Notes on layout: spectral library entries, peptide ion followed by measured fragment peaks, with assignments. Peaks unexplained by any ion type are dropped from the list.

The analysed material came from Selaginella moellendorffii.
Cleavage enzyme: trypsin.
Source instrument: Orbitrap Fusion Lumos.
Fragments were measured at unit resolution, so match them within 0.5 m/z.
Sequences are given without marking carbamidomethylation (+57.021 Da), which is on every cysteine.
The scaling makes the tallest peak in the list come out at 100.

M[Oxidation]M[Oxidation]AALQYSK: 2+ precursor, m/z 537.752
295.21 17 b(2)
366.18 13 b(3)
397.34 18 y(3)
437.26 21 b(4)
438.24 8 b(4) iso1
522.48 11 a(5)
525.46 33 y(4)
638.57 30 y(5)
639.58 11 y(5) iso1
678.53 13 b(6)
709.54 55 y(6)
710.55 24 y(6) iso1
780.59 100 y(7)
781.57 42 y(7) iso1
841.60 11 b(7)
928.66 11 b(8)
How sure: 99%

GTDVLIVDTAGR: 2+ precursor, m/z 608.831
373.24 13 b(4)
386.29 16 y(4)-H2O
486.40 28 b(5)
519.35 32 y(5)
599.67 100 prec-H2O++
618.50 61 y(6)
619.46 18 y(6) iso1
698.55 34 b(7)
731.52 56 y(7)
732.55 18 y(7) iso1
813.63 13 b(8)
844.66 36 y(8)
845.60 14 y(8) iso1
985.78 13 b(10)
How sure: 99%

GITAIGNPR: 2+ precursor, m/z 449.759
325.31 8 b(4)-H2O
343.32 6 b(4)
386.29 11 y(3)
425.33 9 y(4)-H2O
440.70 100 prec-H2O++
443.22 58 y(4)
444.29 7 y(4) iso1
513.40 9 b(6)
556.45 31 y(5)
557.52 9 y(5) iso1
627.49 15 y(6) or b(7)
How sure: 99%

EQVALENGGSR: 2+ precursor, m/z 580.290
339.23 22 b(3)-H2O
376.41 8 y(4)
410.35 36 b(4)-H2O
490.37 32 y(5)
523.38 46 b(5)-H2O
571.52 100 prec-H2O++
619.41 76 y(6)
620.37 23 y(6) iso1
652.52 12 b(6)-H2O
732.46 45 y(7)
733.50 12 y(7) iso1
803.64 45 y(8)
804.61 18 y(8) iso1
902.66 15 y(9)
How sure: 99%